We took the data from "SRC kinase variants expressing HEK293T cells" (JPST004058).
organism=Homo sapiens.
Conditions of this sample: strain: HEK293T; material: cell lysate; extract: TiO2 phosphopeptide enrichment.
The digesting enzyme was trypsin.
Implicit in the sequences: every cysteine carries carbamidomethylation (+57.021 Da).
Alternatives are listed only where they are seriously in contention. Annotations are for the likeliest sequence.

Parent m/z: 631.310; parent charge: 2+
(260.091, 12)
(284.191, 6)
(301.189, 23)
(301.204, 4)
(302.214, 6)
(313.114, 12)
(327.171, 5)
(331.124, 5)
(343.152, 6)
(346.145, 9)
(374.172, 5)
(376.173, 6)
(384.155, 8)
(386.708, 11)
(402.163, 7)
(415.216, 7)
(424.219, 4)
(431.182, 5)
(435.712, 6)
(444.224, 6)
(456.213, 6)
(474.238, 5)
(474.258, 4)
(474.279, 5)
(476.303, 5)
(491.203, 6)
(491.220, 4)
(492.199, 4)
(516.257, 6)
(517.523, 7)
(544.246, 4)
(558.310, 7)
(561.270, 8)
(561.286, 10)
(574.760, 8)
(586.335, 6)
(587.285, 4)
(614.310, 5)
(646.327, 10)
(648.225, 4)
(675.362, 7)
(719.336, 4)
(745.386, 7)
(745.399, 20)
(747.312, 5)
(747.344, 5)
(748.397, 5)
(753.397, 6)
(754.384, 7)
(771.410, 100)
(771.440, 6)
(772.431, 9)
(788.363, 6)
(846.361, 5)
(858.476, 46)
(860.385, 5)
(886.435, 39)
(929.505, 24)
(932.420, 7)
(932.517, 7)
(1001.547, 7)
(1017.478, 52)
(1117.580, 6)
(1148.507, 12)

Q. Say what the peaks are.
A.
ion	m/z
b3	376.173
y4	474.238
b4	491.203
y5-17	544.246
y5	561.270
y10^2	574.760
y7-18	753.397
y7-17	754.384
y7	771.410
b7	788.363
y8	886.435
y9	1017.478
y10	1148.507

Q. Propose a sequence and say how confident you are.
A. LMMDPLSGQNR (confidence 0.99)

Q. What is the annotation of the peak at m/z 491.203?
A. You are looking at b4 at m/z 491.203, which corresponds to the first 4 residues (LMMD), charge 1+.

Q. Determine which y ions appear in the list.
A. y4, y5, y7, y8, y9 and y10.

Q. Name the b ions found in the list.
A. b3, b4 and b7.

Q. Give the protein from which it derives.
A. Heterogeneous nuclear ribonucleoprotein R (HNRNPR, O43390), residues 196 to 206.